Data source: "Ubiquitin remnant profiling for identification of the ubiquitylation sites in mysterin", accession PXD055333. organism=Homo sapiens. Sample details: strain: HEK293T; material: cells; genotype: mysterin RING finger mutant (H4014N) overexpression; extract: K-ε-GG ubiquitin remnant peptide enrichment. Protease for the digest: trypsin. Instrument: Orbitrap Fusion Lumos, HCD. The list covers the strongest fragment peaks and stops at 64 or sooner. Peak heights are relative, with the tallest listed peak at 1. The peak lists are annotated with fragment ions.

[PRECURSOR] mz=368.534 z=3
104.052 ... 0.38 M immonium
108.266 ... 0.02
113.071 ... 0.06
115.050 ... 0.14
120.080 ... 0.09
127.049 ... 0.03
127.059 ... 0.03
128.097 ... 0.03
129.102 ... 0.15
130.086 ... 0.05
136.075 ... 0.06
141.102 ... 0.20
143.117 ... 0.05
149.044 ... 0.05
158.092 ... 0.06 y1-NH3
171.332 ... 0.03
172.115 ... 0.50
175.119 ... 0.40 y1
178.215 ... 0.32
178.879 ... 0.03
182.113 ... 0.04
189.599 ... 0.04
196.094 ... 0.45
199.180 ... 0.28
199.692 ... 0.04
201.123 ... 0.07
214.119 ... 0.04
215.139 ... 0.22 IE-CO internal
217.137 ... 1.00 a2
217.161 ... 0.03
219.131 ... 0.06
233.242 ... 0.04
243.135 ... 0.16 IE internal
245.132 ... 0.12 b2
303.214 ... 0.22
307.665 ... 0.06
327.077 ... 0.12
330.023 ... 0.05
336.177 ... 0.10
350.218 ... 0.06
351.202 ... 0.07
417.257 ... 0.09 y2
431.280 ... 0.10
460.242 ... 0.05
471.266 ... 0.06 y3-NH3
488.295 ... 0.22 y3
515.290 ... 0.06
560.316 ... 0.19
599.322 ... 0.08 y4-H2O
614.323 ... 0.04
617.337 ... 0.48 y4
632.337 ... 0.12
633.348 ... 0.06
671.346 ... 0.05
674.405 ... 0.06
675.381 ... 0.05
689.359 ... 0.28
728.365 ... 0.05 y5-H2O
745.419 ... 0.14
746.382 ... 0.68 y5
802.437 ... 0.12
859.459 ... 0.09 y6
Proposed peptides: {"MIIEEAK(+114.04)R": "98%"}
Mods: a diglycine remnant of ubiquitin on K7; Formula: C46H82N14O15S; Share of listed intensity explained: 45%; Backbone bonds with an ion: 6 of 7; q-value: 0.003; Neutral mass: 1102.580 Da; Stretches of unproven order: M1-I2